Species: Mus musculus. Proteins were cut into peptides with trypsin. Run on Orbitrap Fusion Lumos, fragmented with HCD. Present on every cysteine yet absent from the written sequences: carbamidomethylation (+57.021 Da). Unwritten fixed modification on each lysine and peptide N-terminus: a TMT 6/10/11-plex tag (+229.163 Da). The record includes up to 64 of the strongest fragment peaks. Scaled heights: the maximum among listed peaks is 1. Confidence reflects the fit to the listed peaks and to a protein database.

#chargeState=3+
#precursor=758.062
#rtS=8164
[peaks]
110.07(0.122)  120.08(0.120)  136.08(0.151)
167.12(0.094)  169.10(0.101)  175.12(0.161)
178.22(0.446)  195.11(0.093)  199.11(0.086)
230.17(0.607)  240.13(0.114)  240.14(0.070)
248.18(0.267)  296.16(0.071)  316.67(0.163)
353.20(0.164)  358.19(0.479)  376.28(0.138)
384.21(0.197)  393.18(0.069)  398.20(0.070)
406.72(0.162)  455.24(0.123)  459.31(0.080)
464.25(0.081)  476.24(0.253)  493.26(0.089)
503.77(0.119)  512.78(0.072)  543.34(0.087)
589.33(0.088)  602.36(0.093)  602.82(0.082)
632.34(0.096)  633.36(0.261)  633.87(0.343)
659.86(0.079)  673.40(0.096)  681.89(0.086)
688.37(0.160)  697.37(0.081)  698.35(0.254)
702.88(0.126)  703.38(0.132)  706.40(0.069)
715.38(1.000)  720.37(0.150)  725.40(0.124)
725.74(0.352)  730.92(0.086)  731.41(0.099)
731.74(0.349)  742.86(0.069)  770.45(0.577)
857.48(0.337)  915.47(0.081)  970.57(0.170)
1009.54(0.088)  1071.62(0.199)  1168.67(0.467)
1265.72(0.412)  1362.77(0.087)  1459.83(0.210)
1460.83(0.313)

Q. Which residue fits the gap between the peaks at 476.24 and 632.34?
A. Peak-to-peak difference 156.10; matches arginine (R), residue mass 156.10.

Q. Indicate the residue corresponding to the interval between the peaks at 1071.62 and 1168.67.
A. The peaks are 97.05 apart, matching proline (P) with residue mass 97.05.

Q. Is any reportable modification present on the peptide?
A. Yes. Modification list: phosphorylation on T4.

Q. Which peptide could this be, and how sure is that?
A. MDRT(ph)PPPPTLSPAAVTVGR (secure)

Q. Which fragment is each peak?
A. 175.12 [y1] | 602.36 [y6] | 673.40 [y7] | 770.45 [y8] | 857.48 [y9] | 970.57 [y10] | 1071.62 [y11] | 1168.67 [y12] | 1265.72 [y13] | 633.36 [y13²⁺] | 1362.77 [y14] | 681.89 [y14²⁺] | 1459.83 [y15] | 476.24 [b2] | 632.34 [b3] | 316.67 [b3²⁺] | 715.38 [b4-H3PO4] | 358.19 [b4-H3PO4²⁺] | 406.72 [b5-H3PO4²⁺] | 455.24 [b6-H3PO4²⁺] | 503.77 [b7-H3PO4²⁺] | 602.82 [b9-H3PO4²⁺] | 702.88 [b11-H3PO4²⁺] | 742.86 [b11-H2O²⁺] | 725.40 [precursor-H3PO4³⁺] | 167.12 [PP-CO internal] | 169.10 [PA internal] | 195.11 [PP internal] | 199.11 [PT internal] | 240.13 [PAA internal] | 296.16 [PPT internal] | 230.17 [intact tag] | 633.87 [y13²⁺ isotope] | 703.38 [b11-H3PO4²⁺ isotope] | 1460.83 [y15 isotope]

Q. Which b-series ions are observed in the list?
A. b2 and b3.

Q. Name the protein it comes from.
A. Polyhomeotic-like protein 3 (Phc3, Q8CHP6), residues 604 to 622.

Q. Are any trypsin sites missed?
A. The peptide has 1, after R3.

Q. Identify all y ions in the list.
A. y1, y6, y7, y8, y9, y10, y11, y12, y13, y14 and y15.